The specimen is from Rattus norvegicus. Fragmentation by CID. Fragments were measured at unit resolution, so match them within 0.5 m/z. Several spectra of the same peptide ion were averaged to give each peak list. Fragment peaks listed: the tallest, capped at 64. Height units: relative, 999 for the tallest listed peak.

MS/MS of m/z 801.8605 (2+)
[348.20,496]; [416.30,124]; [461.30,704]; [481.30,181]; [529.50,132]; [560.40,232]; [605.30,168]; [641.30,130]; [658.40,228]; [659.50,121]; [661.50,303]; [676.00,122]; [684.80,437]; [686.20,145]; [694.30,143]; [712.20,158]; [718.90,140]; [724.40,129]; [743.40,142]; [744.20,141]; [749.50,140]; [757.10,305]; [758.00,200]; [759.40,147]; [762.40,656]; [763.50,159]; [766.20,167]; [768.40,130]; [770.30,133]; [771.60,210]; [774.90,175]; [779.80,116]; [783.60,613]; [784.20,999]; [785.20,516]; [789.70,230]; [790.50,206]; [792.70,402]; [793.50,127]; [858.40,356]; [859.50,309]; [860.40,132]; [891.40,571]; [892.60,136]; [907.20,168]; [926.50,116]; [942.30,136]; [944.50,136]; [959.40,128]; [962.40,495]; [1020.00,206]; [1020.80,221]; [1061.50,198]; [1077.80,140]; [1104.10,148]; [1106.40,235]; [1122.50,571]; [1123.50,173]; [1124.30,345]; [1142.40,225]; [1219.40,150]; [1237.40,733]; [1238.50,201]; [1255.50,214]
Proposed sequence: FSMDC[+57.0215]AETTVLSNK
Match confidence: 0.99
Mods: carbamidomethylation on C5
Monoisotopic mass: 1601.7065 Da
Explained intensity: 44%
Backbone bonds with an ion: 10 of 13
Species: Rattus norvegicus
Order not fixed by the main ion series: F1-S2, S12-K14
Fragment assignments: [(348.20, "y3"), (461.30, "y4"), (560.40, "y5"), (641.30, "b5"), (661.50, "y6"), (684.80, "y12²⁺"), (712.20, "b6"), (762.40, "y7"), (763.50, "y7 iso1"), (792.70, "precursor-H2O²⁺"), (891.40, "y8"), (892.60, "y8 iso1"), (942.30, "b8"), (944.50, "y9-H2O"), (962.40, "y9"), (1122.50, "y10"), (1123.50, "y10 iso1"), (1142.40, "b10"), (1237.40, "y11"), (1238.50, "y11 iso1"), (1255.50, "b11")]